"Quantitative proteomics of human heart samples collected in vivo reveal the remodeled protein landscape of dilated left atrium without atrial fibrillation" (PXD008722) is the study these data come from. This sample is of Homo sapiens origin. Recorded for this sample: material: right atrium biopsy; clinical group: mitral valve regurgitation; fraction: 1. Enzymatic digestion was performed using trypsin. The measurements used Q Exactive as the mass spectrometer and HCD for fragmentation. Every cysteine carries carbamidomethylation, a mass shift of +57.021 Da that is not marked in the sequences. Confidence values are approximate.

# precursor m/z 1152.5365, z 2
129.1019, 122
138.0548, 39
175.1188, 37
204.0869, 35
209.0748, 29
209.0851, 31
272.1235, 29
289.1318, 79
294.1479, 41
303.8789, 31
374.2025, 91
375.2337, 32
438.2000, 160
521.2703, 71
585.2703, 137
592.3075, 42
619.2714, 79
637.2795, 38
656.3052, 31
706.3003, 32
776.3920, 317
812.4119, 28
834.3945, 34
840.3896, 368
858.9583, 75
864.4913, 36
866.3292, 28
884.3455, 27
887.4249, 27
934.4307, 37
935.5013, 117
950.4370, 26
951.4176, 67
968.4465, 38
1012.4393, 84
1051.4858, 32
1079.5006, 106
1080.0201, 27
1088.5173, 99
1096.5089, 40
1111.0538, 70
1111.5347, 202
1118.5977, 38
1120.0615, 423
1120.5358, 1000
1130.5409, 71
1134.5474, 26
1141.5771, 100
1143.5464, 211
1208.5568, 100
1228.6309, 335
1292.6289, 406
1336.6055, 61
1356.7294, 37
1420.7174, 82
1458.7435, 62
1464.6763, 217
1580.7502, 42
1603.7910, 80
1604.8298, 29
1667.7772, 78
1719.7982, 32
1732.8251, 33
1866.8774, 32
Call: TTSFAESCKPVQQPSAFGSM(ox)K
Assignment confidence: confident
Close rivals: nothing close
Modified residues: oxidation on M20
Backbone bonds with an ion: 13 of 20
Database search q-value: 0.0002
Organism: Homo sapiens
Precursor neutral mass: 2303.058 Da
Order taken from the database: S3-F4, A5-E6, P10-V11, P14-S15, G18-S19, M20-K21
Peak labels: 1120.5358 -> parent-CH4SO(2+), 1292.6289 -> y12, 840.3896 -> y8, 1228.6309 -> y12-CH4SO, 776.3920 -> y8-CH4SO, 1464.6763 -> b13, 438.2000 -> y4, 585.2703 -> y5, 129.1019 -> y1-H2O, 1208.5568 -> b11, 374.2025 -> y4-CH4SO, 1012.4393 -> b9, 1420.7174 -> y13, 1603.7910 -> y15-CH4SO, 289.1318 -> internal CK, 619.2714 -> b6-H2O, 1667.7772 -> y15, 521.2703 -> y5-CH4SO, 951.4176 -> y9-NH3, 1336.6055 -> b12, 592.3075 -> y6-CH4SO, 1580.7502 -> y14, 294.1479 -> y2, 1096.5089 -> y10, 968.4465 -> y9, 637.2795 -> b6, 934.4307 -> y17(2+), 1356.7294 -> y13-CH4SO, 834.3945 -> y15(2+), 1732.8251 -> y16-CH4SO, 1866.8774 -> b17, 1719.7982 -> b16, 706.3003 -> b7-H2O, 1051.4858 -> y19(2+), 656.3052 -> y6, 272.1235 -> b3-H2O, 866.3292 -> b8-H2O, 884.3455 -> b8, 950.4370 -> y9-H2O